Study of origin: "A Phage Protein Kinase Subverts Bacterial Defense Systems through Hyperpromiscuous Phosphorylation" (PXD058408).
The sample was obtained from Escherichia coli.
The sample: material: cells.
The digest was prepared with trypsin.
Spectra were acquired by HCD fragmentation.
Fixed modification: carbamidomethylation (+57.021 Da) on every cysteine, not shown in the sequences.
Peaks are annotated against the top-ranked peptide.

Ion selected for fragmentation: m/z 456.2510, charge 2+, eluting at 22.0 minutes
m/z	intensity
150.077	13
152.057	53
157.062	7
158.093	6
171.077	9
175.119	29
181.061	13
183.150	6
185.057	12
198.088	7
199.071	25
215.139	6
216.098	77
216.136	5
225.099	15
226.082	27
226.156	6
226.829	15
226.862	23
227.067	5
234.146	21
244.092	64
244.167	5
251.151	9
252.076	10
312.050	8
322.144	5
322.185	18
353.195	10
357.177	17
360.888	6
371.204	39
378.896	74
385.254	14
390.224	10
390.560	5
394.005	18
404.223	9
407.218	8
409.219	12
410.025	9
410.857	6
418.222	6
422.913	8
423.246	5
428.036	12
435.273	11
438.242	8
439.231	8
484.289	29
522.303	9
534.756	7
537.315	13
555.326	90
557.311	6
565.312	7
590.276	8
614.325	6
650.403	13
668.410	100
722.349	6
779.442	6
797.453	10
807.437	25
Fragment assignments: y2 +SK at 234.15, y3 +H at 371.20, y4 +L at 484.29, y5 +A at 555.33, y6 +L at 668.41, y7 +E at 797.45, b2 +NE at 244.09, b3 +L at 357.18, y2-H2O at 216.14, y3-H2O at 353.20, y5-H2O at 537.32, y6-H2O at 650.40, y7-H2O at 779.44, y7-H2O²⁺ at 390.22, b2-H2O at 226.08, b2-NH3 at 227.07, a2 at 216.10, internal HS at 225.10, internal LH at 251.15, internal ALHS at 409.22, internal LALH at 435.27
Interpretation: NELALHSK
Match probability: 99%
Elemental formula: C39H66N12O13
Calculated mass: 910.4872 Da
Explained intensity: 52%
Backbone bonds with an ion: 6 of 7
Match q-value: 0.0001